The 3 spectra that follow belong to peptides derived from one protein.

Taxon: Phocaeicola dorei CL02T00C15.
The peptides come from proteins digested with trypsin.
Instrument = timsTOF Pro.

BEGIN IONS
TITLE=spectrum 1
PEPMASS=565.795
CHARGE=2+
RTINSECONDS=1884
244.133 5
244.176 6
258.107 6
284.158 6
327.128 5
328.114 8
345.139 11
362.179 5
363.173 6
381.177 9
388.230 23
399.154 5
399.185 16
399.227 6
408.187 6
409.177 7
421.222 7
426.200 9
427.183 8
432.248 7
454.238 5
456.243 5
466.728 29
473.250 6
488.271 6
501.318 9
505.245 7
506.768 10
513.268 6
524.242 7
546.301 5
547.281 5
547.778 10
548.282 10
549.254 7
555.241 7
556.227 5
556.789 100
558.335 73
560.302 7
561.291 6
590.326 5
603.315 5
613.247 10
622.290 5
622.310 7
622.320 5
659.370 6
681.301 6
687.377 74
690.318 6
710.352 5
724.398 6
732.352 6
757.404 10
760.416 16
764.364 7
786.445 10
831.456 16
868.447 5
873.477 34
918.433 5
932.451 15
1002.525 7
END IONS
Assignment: QESVEGLVNR
ID confidence: 99%
Annotated peaks:
388.230 → y_3+
501.318 → y_4+
558.335 → y_5+
687.377 → y_6+
786.445 → y_7+
873.477 → y_8+
1002.525 → y_9+
258.107 → b_2+
345.139 → b_3+
327.128 → b_3-H2O+
328.114 → b_3-NH3+
426.200 → b_4-H2O+
427.183 → b_4-NH3+
555.241 → b_5-H2O+
556.227 → b_5-NH3+
613.247 → b_6-NH3+
556.789 → parent-H2O++

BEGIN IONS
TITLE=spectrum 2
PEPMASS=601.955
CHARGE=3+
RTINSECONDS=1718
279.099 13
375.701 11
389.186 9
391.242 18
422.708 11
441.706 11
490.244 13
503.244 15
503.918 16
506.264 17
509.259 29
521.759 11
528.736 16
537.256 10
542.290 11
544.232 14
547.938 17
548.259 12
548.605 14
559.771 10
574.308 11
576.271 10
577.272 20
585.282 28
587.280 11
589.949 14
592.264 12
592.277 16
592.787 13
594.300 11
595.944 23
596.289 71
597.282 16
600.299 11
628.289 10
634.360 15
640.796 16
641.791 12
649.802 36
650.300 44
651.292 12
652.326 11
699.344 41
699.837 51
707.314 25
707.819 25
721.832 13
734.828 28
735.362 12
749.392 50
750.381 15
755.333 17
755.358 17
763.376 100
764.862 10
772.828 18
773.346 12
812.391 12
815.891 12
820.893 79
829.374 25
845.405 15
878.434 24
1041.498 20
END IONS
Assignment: YDKVEQYEDKDMIK
ID confidence: 99%
Annotated peaks:
391.242 → y_3+
634.360 → y_5+
749.392 → y_6+
878.434 → y_7+
1041.498 → y_8+
585.282 → y_9++
699.344 → y_11++
509.259 → y_12+++
820.893 → y_13++
279.099 → b_2+
506.264 → b_4+
763.376 → b_6+
649.802 → b_10++
707.314 → b_11++
772.828 → b_12++
829.374 → b_13++
576.271 → y_9-H2O++
812.391 → y_13-NH3++
389.186 → b_3-H2O+
640.796 → b_10-H2O++
595.944 → parent-H2O+++
596.289 → parent-NH3+++
650.300 → b_10++ isotope
707.819 → b_11++ isotope

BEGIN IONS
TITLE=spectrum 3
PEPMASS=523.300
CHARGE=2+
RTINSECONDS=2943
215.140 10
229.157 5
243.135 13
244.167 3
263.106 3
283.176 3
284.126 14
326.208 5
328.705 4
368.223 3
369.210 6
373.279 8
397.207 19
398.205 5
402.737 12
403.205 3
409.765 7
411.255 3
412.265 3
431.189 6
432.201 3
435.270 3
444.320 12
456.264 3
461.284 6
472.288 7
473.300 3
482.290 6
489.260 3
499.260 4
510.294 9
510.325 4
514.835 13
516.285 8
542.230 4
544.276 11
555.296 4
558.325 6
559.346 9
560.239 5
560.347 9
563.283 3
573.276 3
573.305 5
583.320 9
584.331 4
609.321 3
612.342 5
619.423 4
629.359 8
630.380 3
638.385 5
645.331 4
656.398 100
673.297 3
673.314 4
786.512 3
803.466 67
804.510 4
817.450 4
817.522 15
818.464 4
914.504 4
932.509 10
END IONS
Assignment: LEFPDALLK
ID confidence: 99%
Annotated peaks:
373.279 → y_3+
444.320 → y_4+
559.346 → y_5+
656.398 → y_6+
328.705 → y_6++
803.466 → y_7+
932.509 → y_8+
243.135 → b_2+
673.314 → b_6+
638.385 → y_6-H2O+
914.504 → y_8-H2O+
215.140 → a_2+
284.126 → int(PDA)
397.207 → int(PDAL)
431.189 → int(FPDA)
510.294 → int(PDALL)

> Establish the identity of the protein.
Trigger factor (tig, A0A5C6KD54).

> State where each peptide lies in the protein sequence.
YDKVEQYEDKDMIK (156-169), LEFPDALLK (319-327), QESVEGLVNR (411-420).

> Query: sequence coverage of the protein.
33/451 residues (7%).